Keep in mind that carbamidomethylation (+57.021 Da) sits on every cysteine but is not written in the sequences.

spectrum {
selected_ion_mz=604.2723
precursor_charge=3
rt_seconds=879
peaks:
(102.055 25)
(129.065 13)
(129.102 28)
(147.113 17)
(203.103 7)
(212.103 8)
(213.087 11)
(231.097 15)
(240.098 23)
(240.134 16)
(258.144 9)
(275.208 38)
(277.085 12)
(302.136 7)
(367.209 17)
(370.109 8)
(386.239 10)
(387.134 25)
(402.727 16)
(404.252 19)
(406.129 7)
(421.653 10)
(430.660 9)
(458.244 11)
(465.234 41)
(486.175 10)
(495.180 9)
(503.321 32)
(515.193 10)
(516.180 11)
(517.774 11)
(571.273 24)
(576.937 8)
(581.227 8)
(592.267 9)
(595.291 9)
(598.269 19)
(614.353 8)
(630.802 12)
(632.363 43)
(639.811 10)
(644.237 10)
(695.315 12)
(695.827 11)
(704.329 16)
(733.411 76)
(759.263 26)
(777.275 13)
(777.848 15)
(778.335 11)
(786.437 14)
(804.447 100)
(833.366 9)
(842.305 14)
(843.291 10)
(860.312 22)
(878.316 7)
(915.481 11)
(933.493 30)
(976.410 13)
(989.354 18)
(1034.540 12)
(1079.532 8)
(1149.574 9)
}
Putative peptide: QQM[+15.9949]EEDTEATEVEKK (0.99)
Mods: oxidation on M3 | Calculated mass: 1809.7938 Da | Precursor error: +0.7 ppm | Intensity explained: 78% | Protein's organism: Toxoplasma gondii | Precursor neutral mass: 1809.795 Da | Residues whose order the peaks leave open: none
Peak annotations: 804.447 (y(7)), 733.411 (y(6)), 632.363 (y(5)), 275.208 (y(2)), 503.321 (y(4)), 933.493 (y(8)), 129.102 (y(1)-18), 759.263 (b(6)-18), 102.055 (immonium E), 387.134 (b(3)-17), 240.098 (b(2)-17), 860.312 (b(7)-18), 598.269 (precursor-18(3+)), 404.252 (y(3)), 989.354 (b(8)-18), 147.113 (y(1)), 367.209 (y(6)(2+)), 240.134 (internal EK-18), 704.329 (y(12)(2+)), 402.727 (y(7)(2+)), 777.848 (y(13)(2+)), 231.097 (internal TE), 786.437 (y(7)-18), 777.275 (b(6)), 1034.540 (y(9)), 277.085 (internal M[+15.9949]E), 630.802 (y(11)-18(2+)), 517.774 (y(9)(2+)), 458.244 (y(8)-18(2+)), 516.180 (b(4)-17), 915.481 (y(8)-18), 213.087 (internal TE-18), 644.237 (b(5)-18), 639.811 (y(11)(2+)), 515.193 (b(4)-18), 386.239 (y(3)-18), 833.366 (y(14)-17(2+)), 258.144 (internal EK), 1149.574 (y(10)), 614.353 (y(5)-18), 406.129 (internal M[+15.9949]EE), 302.136 (internal TEA), 878.316 (b(7)), 203.103 (internal TE-28)

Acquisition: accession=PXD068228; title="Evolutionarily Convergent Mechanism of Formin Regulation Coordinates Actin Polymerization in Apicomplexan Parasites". The sample is from Toxoplasma gondii ME49. Sample conditions: strain: ME49; extract: in-gel tryptic digest. Protein cleavage by trypsin. Instrument: Orbitrap Eclipse.